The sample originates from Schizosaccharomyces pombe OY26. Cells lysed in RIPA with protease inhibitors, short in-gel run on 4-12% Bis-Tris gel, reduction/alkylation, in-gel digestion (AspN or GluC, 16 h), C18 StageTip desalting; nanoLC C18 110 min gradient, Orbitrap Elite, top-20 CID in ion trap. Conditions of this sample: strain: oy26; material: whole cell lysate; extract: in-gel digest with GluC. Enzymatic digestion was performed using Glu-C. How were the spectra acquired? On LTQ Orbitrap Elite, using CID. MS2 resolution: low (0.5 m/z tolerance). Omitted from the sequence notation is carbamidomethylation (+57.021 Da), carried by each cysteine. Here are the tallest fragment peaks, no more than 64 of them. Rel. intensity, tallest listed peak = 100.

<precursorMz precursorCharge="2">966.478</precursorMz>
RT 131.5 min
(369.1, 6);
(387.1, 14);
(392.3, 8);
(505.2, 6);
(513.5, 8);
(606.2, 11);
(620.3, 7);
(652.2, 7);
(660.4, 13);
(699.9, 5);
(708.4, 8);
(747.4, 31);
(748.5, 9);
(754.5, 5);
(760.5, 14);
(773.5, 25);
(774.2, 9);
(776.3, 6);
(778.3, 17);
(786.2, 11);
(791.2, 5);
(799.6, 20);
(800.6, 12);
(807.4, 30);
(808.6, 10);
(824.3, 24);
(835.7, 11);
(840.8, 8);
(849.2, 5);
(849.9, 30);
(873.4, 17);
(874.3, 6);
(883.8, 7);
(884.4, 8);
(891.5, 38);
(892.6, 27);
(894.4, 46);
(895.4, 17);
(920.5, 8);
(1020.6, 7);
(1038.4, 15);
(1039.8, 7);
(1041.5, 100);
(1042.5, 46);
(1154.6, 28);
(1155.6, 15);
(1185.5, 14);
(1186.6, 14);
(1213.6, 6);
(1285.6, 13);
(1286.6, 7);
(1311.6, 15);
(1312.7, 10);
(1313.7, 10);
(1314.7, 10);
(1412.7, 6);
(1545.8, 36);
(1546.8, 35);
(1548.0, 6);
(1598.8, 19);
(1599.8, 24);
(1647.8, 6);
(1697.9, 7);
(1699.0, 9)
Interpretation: DGITPYMIFFKDGLVSE
Posterior probability: 0.99
Alternatives: none found
Mods: none | Theoretical neutral mass: 1930.9387 Da | Bonds covered: 8 of 16
Peak labels:
m/z 369.1: b4-H2O
m/z 387.1: b4
m/z 747.4: y7
m/z 748.5: y7 13C
m/z 760.5: b7-H2O
m/z 773.5: y13++
m/z 778.3: b7
m/z 873.4: b8-H2O
m/z 874.3: b8-H2O 13C
m/z 891.5: b8
m/z 892.6: b8 13C
m/z 894.4: y8
m/z 895.4: y8 13C
m/z 1020.6: b9-H2O
m/z 1038.4: b9
m/z 1041.5: y9
m/z 1042.5: y9 13C
m/z 1154.6: y10
m/z 1155.6: y10 13C
m/z 1185.5: b10
m/z 1285.6: y11
m/z 1286.6: y11 13C
m/z 1545.8: y13
m/z 1546.8: y13 13C
m/z 1598.8: b14
m/z 1599.8: b14 13C
m/z 1697.9: b15
m/z 1699.0: b15 13C